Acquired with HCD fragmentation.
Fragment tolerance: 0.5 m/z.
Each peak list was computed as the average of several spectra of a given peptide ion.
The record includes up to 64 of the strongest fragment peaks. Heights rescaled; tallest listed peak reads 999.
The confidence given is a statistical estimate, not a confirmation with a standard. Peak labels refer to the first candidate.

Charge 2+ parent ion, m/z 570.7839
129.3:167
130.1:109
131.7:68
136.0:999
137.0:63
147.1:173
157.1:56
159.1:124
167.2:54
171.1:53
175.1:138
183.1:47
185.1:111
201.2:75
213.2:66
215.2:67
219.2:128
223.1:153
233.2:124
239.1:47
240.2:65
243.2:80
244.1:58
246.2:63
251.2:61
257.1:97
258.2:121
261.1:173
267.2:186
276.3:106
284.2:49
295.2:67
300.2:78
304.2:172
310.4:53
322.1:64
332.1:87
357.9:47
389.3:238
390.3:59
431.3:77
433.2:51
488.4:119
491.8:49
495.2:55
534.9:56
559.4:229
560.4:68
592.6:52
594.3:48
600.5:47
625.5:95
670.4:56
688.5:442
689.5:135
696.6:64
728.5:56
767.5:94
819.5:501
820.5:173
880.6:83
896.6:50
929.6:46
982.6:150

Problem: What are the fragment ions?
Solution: imm(Y) = 136.0; y1 = 147.1; b2 = 159.1; y2-18 = 258.2; y2 = 276.3; b3-18 = 304.2; b3 = 322.1; y3 = 389.3; y3 iso1 = 390.3; y4 = 488.4; y8^2 = 491.8; y5 = 559.4; y5 iso1 = 560.4; y6-18 = 670.4; y6 = 688.5; y6 iso1 = 689.5; y7 = 819.5; y7 iso1 = 820.5; y8 = 982.6

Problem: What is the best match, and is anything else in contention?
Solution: ASYMEAVLEK [very high, 99%]

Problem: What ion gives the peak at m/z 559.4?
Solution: m/z 559.4: y5, the last 5 residues (AVLEK), charge 1+.

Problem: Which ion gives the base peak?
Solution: m/z 136.0 is due to imm(Y), that is, the immonium ion of tyrosine.